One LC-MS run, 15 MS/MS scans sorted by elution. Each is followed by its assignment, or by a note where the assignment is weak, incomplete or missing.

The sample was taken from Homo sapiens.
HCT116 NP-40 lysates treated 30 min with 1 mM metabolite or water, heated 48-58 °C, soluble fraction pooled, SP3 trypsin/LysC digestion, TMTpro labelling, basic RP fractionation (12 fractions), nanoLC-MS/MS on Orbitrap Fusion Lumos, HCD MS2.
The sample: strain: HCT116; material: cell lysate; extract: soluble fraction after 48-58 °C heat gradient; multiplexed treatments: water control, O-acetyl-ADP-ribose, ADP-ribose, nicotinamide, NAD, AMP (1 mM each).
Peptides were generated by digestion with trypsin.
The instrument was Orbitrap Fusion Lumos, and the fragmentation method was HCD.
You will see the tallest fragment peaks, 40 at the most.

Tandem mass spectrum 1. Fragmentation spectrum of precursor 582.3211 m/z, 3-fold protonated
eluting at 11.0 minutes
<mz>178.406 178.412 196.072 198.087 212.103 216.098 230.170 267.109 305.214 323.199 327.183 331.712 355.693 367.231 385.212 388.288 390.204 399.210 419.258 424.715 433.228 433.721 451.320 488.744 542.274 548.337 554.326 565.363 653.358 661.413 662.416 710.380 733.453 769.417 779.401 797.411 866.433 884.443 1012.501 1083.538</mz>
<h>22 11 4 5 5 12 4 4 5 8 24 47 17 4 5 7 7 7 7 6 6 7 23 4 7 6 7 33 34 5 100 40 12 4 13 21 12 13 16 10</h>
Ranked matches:
* (tmtpro)-GGYAGSSQAPNK(tmtpro), probability 99%
Theoretical neutral mass: 1743.9401 Da | Neutral mass: 1743.941 Da
Matched peaks: 662.416: y3, 331.712: y3++, 710.380: b5, 653.358: b4, 565.363: y2, 451.320: y1, 797.411: b6, 1012.501: b8, 884.443: b7, 779.401: b6-H2O, 866.433: b7-H2O, 216.098: int(SQ), 733.453: y4, 1083.538: b9, 323.199: y3-NH3++, 419.258: b2, 554.326: a3, 548.337: y2-NH3, 305.214: tag ion, 198.087: int(SQ-H2O), 212.103: int(PN), 367.231: y4++, 769.417: a6

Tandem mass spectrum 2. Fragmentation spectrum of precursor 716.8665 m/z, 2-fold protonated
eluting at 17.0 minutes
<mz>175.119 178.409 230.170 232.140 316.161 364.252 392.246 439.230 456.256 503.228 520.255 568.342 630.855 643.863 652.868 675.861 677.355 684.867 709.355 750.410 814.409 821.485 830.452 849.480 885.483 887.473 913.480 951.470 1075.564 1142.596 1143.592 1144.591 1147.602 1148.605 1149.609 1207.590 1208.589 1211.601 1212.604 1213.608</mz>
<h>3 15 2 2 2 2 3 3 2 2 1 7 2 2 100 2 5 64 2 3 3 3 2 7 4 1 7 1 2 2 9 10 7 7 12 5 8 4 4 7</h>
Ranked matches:
* (tmtpro)-SM(ox)FAGVPTM(ox)R, probability 90%
Theoretical neutral mass: 1431.7175 Da | Neutral mass: 1431.718 Da
Matched peaks: 684.867: precursor-CH4SO++, 849.480: b6-CH4SO, 913.480: b6, 885.483: a6, 175.119: y1, 392.246: b1, 750.410: b5-CH4SO, 814.409: b5, 456.256: y4-CH4SO, 364.252: a1, 503.228: y4-NH3, 830.452: y8-CH4SO, 520.255: y4

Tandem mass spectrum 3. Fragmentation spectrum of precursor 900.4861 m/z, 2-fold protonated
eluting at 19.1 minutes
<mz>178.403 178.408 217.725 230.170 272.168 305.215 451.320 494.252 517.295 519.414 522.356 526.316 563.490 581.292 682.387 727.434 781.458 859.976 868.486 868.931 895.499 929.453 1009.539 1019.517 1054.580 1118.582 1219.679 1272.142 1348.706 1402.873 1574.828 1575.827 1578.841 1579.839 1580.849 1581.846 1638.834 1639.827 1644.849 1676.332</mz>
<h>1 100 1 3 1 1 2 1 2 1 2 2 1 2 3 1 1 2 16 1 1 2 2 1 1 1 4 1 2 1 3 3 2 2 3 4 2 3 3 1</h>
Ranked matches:
* (tmtpro)-M(ox)EPLNNVC(cam)AK(tmtpro), probability 90%
Theoretical neutral mass: 1798.9567 Da | Neutral mass: 1798.958 Da
Matched peaks: 868.486: precursor-CH4SO++, 1219.679: y8, 682.387: y3, 517.295: b2-CH4SO, 581.292: b2, 451.320: y1, 522.356: y2, 1009.539: y6, 727.434: b4-CH4SO, 1019.517: b6, 305.215: tag ion, 1054.580: b7-CH4SO, 895.499: y5, 781.458: y4, 1118.582: b7

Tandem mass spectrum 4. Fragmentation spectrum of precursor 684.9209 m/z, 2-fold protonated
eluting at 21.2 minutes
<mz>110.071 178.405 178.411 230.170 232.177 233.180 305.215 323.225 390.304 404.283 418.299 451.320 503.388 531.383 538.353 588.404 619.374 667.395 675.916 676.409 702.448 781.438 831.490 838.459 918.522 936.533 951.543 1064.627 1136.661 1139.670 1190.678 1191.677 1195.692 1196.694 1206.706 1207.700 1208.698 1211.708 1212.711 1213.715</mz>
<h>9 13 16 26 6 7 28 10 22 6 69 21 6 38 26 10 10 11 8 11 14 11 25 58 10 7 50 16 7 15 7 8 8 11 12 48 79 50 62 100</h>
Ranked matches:
* (tmtpro)-LIGNESK(tmtpro), probability 99%
Theoretical neutral mass: 1367.8270 Da | Neutral mass: 1367.827 Da
Matched peaks: 418.299: b1, 838.459: y5, 951.543: y6, 531.383: b2, 305.215: tag ion, 538.353: y2, 831.490: b5, 390.304: a1, 451.320: y1, 702.448: b4, 667.395: y3, 676.409: precursor-NH3++, 781.438: y4, 918.522: b6, 588.404: b3, 675.916: precursor-H2O++, 503.388: a2

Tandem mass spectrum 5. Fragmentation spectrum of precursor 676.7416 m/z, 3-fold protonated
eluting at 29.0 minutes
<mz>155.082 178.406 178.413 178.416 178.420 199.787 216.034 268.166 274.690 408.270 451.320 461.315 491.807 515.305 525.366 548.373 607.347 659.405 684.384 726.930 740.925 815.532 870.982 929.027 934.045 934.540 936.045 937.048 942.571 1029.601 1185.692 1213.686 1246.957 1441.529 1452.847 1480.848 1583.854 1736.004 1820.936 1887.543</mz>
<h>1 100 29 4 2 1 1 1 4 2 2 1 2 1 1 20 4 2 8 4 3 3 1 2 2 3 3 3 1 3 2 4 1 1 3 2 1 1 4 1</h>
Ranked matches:
* (tmtpro)-RPSLPSSPSPGLPK(tmtpro), probability 99%
Theoretical neutral mass: 2027.2025 Da | Neutral mass: 2027.203 Da
Matched peaks: 548.373: y2, 684.384: b11++, 607.347: b9++, 726.930: y12-H2O++, 274.690: y2++, 1213.686: b9, 1029.601: b7, 815.532: y5, 1452.847: y12-H2O, 740.925: b12++, 1185.692: a9, 1480.848: b12, 451.320: y1, 408.270: y5++, 268.166: int(PGL), 942.571: b6, 515.305: b7++, 461.315: b1

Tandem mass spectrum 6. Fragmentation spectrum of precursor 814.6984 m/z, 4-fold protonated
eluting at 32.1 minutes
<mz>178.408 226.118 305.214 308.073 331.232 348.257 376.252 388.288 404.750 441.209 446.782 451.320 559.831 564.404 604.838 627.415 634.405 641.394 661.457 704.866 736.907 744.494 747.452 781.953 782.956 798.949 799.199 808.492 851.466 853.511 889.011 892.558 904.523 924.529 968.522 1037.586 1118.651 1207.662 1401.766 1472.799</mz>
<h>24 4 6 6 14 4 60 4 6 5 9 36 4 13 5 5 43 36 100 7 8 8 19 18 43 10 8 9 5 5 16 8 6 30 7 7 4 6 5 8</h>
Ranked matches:
* (tmtpro)-APPAPPK(tmtpro)PEPGEAPGASQC(cam)M(ox)PLK(tmtpro), probability 99%
Theoretical neutral mass: 3254.7613 Da | Neutral mass: 3254.764 Da
Matched peaks: 661.457: y3, 376.252: b1, 634.405: b7++, 451.320: y1, 641.394: b4, 924.529: b13++, 747.452: b9++, 889.011: b12++, 331.232: y3++, 564.404: y2, 808.492: y4, 892.558: int(PPAPPK(tmtpro)), 744.494: y4-CH4SO, 704.866: y10++, 968.522: y5, 308.073: int(C(cam)M(ox)), 404.750: y4++, 305.214: tag ion, 904.523: y5-CH4SO, 853.511: int(PPK(tmtpro)PE), 627.415: int(PPK(tmtpro)), 441.209: int(PGASQ), 226.118: int(APG), 348.257: a1

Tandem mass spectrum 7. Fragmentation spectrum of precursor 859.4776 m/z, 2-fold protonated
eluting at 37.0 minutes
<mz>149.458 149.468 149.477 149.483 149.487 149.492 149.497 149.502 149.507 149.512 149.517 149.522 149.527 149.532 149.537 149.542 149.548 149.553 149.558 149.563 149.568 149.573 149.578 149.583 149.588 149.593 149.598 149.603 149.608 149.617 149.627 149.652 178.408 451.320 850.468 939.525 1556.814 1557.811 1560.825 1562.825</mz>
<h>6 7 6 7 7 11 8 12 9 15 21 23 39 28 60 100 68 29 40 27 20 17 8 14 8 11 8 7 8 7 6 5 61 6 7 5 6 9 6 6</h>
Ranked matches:
* (tmtpro)-TMELAAQSMK(tmtpro), probability 90%
Theoretical neutral mass: 1716.9400 Da | Neutral mass: 1716.941 Da
Matched peaks: 850.468: b5, 451.320: y1, 939.525: y6

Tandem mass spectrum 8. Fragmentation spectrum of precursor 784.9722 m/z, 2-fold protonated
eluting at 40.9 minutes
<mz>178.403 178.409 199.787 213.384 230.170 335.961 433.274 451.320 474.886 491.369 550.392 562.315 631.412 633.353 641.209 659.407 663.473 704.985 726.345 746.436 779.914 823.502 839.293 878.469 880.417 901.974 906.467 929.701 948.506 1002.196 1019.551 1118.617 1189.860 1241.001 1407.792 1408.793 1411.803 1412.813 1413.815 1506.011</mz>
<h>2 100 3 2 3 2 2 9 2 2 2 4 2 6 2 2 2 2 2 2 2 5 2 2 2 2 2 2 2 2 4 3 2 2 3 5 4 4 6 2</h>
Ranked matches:
* (tmtpro)-QEAIC(cam)LVK(tmtpro), probability 99%
Theoretical neutral mass: 1567.9253 Da | Neutral mass: 1567.930 Da
Matched peaks: 451.320: y1, 633.353: b3, 823.502: y4, 1019.551: b6, 562.315: b2, 1118.617: b7, 550.392: y2, 906.467: b5, 746.436: b4, 663.473: y3, 878.469: a5, 433.274: b1

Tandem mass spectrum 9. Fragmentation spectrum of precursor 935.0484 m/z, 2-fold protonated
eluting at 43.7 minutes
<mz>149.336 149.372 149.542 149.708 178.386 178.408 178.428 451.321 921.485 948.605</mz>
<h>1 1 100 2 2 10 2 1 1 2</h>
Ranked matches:
* (tmtpro)-VTSEVAASLQQK(tmtpro), probability 60%
Neutral mass: 1868.082 Da
Matched peaks: 451.321: y1

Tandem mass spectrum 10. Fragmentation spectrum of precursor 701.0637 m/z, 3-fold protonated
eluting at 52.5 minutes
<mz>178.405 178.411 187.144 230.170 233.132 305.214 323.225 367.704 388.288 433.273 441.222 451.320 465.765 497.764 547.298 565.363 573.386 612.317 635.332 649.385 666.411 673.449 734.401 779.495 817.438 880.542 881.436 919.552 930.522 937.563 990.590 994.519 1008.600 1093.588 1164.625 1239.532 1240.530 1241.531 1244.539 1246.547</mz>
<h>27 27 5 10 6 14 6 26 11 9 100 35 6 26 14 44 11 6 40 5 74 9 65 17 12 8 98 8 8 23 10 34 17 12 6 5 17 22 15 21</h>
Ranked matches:
* (tmtpro)-QSDVM(ox)IVAGTLTNK(tmtpro), probability 99%
Theoretical neutral mass: 2100.1746 Da | Neutral mass: 2100.169 Da
Matched peaks: 881.436: b5, 666.411: y3, 734.401: b4, 565.363: y2, 635.332: b3, 451.320: y1, 994.519: b6, 937.563: y6, 779.495: y4, 1008.600: y7, 305.214: tag ion, 817.438: b5-CH4SO, 1093.588: b7, 990.590: y7-H2O, 433.273: b1, 919.552: y6-H2O, 930.522: b6-CH4SO, 880.542: y5, 1164.625: b8, 649.385: y3-NH3

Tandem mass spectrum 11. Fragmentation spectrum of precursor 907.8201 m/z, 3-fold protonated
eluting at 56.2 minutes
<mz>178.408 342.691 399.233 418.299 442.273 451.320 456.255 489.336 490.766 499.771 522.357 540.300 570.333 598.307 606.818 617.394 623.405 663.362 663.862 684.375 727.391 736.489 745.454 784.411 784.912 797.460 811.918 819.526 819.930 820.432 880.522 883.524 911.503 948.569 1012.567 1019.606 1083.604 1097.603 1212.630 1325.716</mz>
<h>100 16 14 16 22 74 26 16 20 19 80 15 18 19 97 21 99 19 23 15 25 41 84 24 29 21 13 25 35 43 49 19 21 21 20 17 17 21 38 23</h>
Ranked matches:
* (tmtpro)-HQNLNSVDLQNAAEM(ox)LTAK(tmtpro), probability 99%
Theoretical neutral mass: 2720.4413 Da | Neutral mass: 2720.438 Da
Matched peaks: 623.405: y3, 606.818: b8++, 522.357: y2, 451.320: y1, 820.432: b12++ isotope, 736.489: y4, 1212.630: b8, 819.930: b12++, 784.912: b11++ isotope, 456.255: b5++, 727.391: b10++, 819.526: y5-CH4SO, 784.411: b11++, 1325.716: b9, 663.862: b9++ isotope, 442.273: b1, 948.569: y6-CH4SO, 911.503: b5, 1097.603: b7, 797.460: b4, 490.766: b6-H2O++, 1012.567: y6, 598.307: b8-NH3++, 883.524: y5, 499.771: b6++, 663.362: b9++, 570.333: b2, 1019.606: y7-CH4SO, 1083.604: y7, 342.691: b3++, 684.375: b3, 540.300: b7-H2O++, 399.233: b4++

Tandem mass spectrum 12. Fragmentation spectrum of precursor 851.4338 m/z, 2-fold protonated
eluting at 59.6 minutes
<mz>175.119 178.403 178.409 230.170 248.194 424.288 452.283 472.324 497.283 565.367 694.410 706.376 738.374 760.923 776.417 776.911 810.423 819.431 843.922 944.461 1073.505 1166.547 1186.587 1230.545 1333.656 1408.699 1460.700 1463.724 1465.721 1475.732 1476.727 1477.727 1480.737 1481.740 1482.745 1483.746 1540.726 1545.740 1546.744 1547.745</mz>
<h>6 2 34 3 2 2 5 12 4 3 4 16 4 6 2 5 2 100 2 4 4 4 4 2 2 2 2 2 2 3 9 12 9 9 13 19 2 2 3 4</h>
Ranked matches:
* (tmtpro)-FLEM(ox)C(cam)NDLLAR, probability 90%
Theoretical neutral mass: 1700.8551 Da | Neutral mass: 1700.853 Da
Matched peaks: 819.431: precursor-CH4SO++, 472.324: y4, 175.119: y1, 452.283: b1, 1166.547: b7-CH4SO, 944.461: y8-CH4SO, 1186.587: y10-CH4SO, 694.410: b3, 1073.505: y9-CH4SO, 565.367: b2, 424.288: a1, 1230.545: b7

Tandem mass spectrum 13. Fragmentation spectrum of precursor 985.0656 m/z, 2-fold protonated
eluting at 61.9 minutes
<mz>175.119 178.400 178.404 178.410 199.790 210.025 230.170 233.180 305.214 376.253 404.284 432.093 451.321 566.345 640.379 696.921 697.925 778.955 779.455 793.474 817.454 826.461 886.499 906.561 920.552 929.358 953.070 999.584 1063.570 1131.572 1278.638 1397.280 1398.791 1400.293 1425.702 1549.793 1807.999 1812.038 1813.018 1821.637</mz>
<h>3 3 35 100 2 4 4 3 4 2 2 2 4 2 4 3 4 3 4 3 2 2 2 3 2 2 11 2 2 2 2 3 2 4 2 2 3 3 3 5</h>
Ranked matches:
* (tmtpro)-AEM(ox)GIQLIVQDK(tmtpro), probability 90%
Theoretical neutral mass: 1968.1211 Da | Neutral mass: 1968.117 Da
Matched peaks: 953.070: precursor-CH4SO++, 305.214: tag ion, 451.321: y1, 793.474: y4, 906.561: y5, 1063.570: b7, 376.253: b1, 566.345: y2, 999.584: b7-CH4SO, 886.499: b6-CH4SO

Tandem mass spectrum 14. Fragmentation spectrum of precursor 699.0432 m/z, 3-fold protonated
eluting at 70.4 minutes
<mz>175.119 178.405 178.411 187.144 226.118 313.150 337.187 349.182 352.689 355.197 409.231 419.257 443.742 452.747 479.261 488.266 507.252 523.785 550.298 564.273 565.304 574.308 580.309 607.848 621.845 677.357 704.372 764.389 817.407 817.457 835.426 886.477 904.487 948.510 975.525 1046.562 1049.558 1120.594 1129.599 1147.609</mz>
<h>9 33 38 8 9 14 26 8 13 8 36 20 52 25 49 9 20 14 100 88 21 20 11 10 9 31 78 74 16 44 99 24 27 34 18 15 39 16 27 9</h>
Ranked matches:
* (tmtpro)-NMPGLSAATLASLGGTSSR, probability 99%
Theoretical neutral mass: 2094.1064 Da | Neutral mass: 2094.108 Da
Matched peaks: 550.298: b2, 835.426: y9, 564.273: y6, 704.372: b4, 764.389: y8, 817.457: b5, 1049.558: y11, 948.510: y10, 677.357: y7, 904.487: b6, 1129.599: b9-H2O, 886.477: b6-H2O, 419.257: b1, 507.252: y5, 975.525: b7, 1120.594: y12, 1046.562: b8, 1147.609: b9, 175.119: y1, 349.182: y3, 355.197: int(PGLS)

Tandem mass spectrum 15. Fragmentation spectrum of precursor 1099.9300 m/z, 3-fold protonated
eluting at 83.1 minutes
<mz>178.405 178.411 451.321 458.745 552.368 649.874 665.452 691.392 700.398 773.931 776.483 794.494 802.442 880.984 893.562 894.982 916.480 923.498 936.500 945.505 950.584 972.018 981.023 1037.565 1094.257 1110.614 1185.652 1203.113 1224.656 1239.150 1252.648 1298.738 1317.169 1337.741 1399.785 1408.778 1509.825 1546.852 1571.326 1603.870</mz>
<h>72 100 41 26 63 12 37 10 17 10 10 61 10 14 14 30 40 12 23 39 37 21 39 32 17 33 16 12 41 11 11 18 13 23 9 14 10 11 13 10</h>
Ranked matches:
* (tmtpro)-NERPDGVLLTFGGQTALNC(cam)GVELTK(tmtpro), probability 99%
Theoretical neutral mass: 3296.7684 Da | Neutral mass: 3296.768 Da
Matched peaks: 552.368: y2, 794.494: y4, 451.321: y1, 1224.656: y8, 916.480: b5, 981.023: b16++, 945.505: b15++, 950.584: y6, 665.452: y3, 1110.614: y7, 1037.565: b17++, 894.982: b14++, 458.745: b5++, 936.500: b15-H2O++, 1337.741: y9, 972.018: b16-H2O++, 1298.738: b9, 1094.257: precursor-NH3+++, 700.398: b10++, 1185.652: b8, 893.562: y5, 1408.778: y10, 1317.169: b22++, 649.874: b9++, 1203.113: b20++, 1546.852: b11, 1252.648: b21++, 1603.870: b12, 773.931: b11++, 1509.825: y11, 802.442: b12++, 691.392: b10-H2O++, 776.483: y4-H2O, 1399.785: b10